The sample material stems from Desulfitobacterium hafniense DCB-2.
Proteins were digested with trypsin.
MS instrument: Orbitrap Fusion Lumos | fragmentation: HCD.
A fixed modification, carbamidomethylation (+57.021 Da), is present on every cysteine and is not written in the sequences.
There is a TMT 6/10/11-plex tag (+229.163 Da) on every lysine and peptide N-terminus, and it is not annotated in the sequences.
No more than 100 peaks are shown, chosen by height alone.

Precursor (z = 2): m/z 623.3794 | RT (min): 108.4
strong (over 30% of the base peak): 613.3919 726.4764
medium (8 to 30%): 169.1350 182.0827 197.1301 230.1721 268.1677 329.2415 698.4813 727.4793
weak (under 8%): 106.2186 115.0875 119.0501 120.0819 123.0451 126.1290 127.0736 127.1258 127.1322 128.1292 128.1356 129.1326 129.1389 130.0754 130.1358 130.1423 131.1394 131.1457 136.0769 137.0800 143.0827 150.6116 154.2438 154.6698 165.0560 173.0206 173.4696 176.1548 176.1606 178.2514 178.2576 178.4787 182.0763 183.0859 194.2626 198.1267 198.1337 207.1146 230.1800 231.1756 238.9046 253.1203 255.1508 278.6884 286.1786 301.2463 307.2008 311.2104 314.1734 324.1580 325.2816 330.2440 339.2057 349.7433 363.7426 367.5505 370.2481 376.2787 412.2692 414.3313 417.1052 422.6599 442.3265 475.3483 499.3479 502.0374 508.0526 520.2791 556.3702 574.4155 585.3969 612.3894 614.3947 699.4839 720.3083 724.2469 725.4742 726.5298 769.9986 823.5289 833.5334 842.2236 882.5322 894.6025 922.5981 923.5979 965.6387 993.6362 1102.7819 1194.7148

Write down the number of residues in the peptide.
Length: 11 residues.

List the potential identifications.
{"VIGGGLPVAAY": "99%"}

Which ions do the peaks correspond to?
115.0875 AA-CO internal, 126.1290 tag reporter, 127.1258 tag reporter, 127.1322 tag reporter, 128.1292 tag reporter, 128.1356 tag reporter, 129.1326 tag reporter, 129.1389 tag reporter, 130.1358 tag reporter, 130.1423 tag reporter, 131.1394 tag reporter, 131.1457 tag reporter, 136.0769 imm. Y, 137.0800 imm. Y M+1, 143.0827 AA internal, 169.1350 PV-CO internal, 182.0827 y1, 183.0859 y1 M+1, 197.1301 PV internal, 198.1337 PV internal M+1, 230.1721 tag ion, 231.1756 tag ion M+1, 253.1203 y2, 268.1677 GLP internal, 301.2463 a1, 324.1580 y3, 329.2415 b1, 330.2440 b1 M+1, 339.2057 PVAA internal, 414.3313 a2, 442.3265 b2, 499.3479 b3, 520.2791 y5, 556.3702 b4, 585.3969 a5, 613.3919 b5, 614.3947 b5 M+1, 698.4813 a6, 699.4839 a6 M+1, 726.4764 b6, 727.4793 b6 M+1, 823.5289 b7, 894.6025 a8, 922.5981 b8, 923.5979 b8 M+1, 965.6387 a9, 993.6362 b9

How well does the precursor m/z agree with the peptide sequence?
Calculation gives m/z 623.3739, hence an error of +8.9 ppm.